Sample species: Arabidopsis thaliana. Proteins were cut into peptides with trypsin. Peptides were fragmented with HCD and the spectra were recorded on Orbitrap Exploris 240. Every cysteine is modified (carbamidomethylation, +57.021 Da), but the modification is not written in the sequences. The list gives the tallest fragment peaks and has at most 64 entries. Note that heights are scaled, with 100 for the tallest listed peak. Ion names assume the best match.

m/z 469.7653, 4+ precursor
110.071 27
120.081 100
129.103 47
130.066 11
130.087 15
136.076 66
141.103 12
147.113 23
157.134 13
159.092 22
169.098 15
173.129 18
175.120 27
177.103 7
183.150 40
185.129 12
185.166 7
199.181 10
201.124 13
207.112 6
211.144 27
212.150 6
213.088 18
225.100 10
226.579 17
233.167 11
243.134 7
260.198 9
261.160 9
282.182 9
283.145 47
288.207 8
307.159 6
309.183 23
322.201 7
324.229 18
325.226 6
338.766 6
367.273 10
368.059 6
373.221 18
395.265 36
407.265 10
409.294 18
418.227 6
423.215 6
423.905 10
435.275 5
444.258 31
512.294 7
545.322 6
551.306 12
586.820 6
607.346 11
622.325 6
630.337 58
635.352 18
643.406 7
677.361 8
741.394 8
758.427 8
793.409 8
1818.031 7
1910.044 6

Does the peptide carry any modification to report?
No modifications to list.

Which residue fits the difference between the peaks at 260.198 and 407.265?
gap=147.067; residue=phenylalanine (F); residue mass=147.068

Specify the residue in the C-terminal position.
Lysine, written K.

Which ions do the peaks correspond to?
110.071 (imm H) | 120.081 (imm F) | 129.103 (y1-H2O) | 130.087 (y1-NH3) | 147.113 (y1) | 183.150 (a2) | 211.144 (b2) | 260.198 (y2) | 282.182 (internal LAP) | 322.201 (y5++) | 324.229 (b3) | 367.273 (a4) | 395.265 (b4) | 407.265 (y3) | 423.905 (y11+++) | 551.306 (y9++) | 586.820 (y10++) | 607.346 (b6) | 635.352 (y11++) | 741.394 (y13++) | 758.427 (y6)

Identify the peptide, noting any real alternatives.
PILAPDPATNKDVHFLK
Est. probability: 0.99

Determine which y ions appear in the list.
y1, y2, y3, y5, y6, y9, y10, y11 and y13.